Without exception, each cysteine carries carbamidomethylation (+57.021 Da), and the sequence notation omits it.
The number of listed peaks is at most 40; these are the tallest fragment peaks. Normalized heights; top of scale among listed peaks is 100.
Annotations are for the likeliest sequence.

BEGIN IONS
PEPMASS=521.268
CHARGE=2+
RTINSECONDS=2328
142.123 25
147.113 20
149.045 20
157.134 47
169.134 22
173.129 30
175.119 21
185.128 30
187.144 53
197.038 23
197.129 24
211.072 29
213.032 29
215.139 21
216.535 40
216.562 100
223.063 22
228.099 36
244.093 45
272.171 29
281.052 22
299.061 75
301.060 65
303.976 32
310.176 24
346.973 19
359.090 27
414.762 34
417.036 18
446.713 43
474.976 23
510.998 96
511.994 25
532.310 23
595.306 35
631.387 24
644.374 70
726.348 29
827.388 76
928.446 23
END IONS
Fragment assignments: y7 (827.388), a2 (187.144), y5 (595.306), y6 (726.348), b2-H2O (197.129), y2 (310.176), y8 (928.446), b2 (215.139), y1 (147.113)
First choice: LTTMGEVYK (near certain, 99%)
PTMs: none
Chemical formula: C46H76N10O15S
Share of listed intensity explained: 21%
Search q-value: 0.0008
Protein match: Rab GDP dissociation inhibitor (gdi1, A2AR68)
Residues: 165-173
Organism: Danio rerio
Precursor neutral mass: 1040.521 Da
Order not fixed by the main ion series: G5-V7

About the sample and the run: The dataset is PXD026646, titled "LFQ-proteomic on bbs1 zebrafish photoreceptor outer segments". The sample was obtained from Danio rerio. Sample conditions: material: photoreceptor outer segments (retina); genotype: bbs1 knockout; time: adult, 5 months; extract: sucrose gradient enriched outer segments. Digestion: trypsin. MS2 spectra: HCD, acquired on Q Exactive HF.